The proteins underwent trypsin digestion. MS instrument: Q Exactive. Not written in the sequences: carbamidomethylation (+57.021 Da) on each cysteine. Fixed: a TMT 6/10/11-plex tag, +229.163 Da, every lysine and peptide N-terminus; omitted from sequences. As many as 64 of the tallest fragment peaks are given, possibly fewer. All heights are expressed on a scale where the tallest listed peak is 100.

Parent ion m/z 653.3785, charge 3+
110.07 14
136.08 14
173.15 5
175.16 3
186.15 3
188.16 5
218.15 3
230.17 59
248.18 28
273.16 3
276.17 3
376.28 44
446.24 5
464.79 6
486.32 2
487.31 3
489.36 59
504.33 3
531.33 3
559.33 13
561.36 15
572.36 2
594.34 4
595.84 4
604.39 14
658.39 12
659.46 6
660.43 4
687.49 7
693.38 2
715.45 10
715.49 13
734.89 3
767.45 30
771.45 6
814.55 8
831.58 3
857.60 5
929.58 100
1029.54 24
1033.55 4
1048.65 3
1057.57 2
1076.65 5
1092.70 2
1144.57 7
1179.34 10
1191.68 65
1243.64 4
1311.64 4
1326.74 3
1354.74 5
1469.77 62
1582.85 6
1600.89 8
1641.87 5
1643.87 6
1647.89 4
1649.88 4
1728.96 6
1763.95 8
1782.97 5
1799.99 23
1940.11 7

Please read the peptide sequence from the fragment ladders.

The precursor appears at m/z 653.3785 with charge 3+; its neutral mass is 1957.114 Da.

The y series goes from the C-terminus, and its starting value is water plus a proton (19.018):
y1 376.28: +357.26 = K(+229.16)
y2 489.36: +113.08 = L/I
y3 604.39: +115.03 = D
y4 767.45: +163.06 = Y
y6 1029.54: +262.09 = a gap (could be D + F, or M + M, in either order)
y7 1144.57: +115.03 = D
y8 1243.64: +99.07 = V
y9 1600.89: +357.25 = K(+229.16)
Whole peptide (MH+) minus the last y ion: 357.23 = Q with the terminal +229.16

b-ion series, N-terminus onward, starting at 1.007 (a proton):
b2 715.49: +714.48 = a gap (could be K(+229.16) + Q, after taking off the terminal +229.16, in either order)
b3 814.55: +99.06 = V
b4 929.58: +115.03 = D
b5 1076.65: +147.07 = F
b6 1191.68: +115.03 = D
b7 1354.74: +163.06 = Y
b8 1469.77: +115.03 = D
b9 1582.85: +113.08 = L/I
Final b -> MH+ less water: 357.26 = K(+229.16)

The match is QKVDFDYDIK (calculated mass 1957.113 Da). The steps do not tell L from I, so the letters chosen there are not shown by the ladders.

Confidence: very strong
Peak annotations: imm. Y = 136.08; tag ion = 230.17; y1 = 376.28; y2 = 489.36; int. KVD = 572.36; y3 = 604.39; a2 = 687.49; b2 = 715.49; y4 = 767.45; b3 = 814.55; b4 = 929.58; y6 = 1029.54; a5 = 1048.65; b5 = 1076.65; y7 = 1144.57; b6 = 1191.68; y8 = 1243.64; a7 = 1326.74; b7 = 1354.74; b8 = 1469.77; b9 = 1582.85; y9 = 1600.89